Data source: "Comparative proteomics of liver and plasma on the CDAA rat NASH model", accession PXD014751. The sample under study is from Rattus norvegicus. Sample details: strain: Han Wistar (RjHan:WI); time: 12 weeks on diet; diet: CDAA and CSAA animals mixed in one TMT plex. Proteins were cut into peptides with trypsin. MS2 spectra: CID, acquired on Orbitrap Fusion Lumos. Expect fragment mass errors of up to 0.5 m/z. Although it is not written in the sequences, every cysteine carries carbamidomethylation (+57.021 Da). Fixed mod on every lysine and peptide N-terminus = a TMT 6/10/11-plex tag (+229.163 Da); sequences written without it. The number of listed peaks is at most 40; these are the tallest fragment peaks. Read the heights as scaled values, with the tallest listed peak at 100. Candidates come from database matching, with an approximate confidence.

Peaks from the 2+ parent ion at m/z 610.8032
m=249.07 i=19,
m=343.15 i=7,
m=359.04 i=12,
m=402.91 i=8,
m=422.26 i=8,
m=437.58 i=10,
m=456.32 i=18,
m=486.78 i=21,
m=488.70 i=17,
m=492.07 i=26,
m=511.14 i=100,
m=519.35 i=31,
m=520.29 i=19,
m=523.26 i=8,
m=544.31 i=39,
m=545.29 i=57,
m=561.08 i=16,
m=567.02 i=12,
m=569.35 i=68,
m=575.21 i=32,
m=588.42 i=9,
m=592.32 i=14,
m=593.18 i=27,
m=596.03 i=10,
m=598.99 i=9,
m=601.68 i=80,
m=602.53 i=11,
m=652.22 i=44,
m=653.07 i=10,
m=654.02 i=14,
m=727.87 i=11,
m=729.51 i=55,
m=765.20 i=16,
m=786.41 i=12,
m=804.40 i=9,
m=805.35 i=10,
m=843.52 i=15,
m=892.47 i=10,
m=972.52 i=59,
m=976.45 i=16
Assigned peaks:
  249.07 y2 +DD
  492.07 y5 +GGE
  652.22 y6 +C
  765.20 y7 +L
  343.15 b1 +L
  456.32 b2 +L
  569.35 b3 +L
  729.51 b4 +C
  786.41 b5 +G
  843.52 b6 +G
  972.52 b7 +E
  601.68 precursor-H2O++
  653.07 y6 iso1
Proposed sequence: LLLCGGEDD
Estimated confidence: 0.99
PTMs: only the fixed ones | Calculated mass: 1219.5957 Da | Mass error: -3.2 ppm | Share of listed intensity explained: 44% | Backbone bonds with an ion: 7 of 8 | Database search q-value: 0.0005 | Protein match: Annexin A5 (Anxa5, P14668) | Organism: Rattus norvegicus | Residues the ladder does not order: none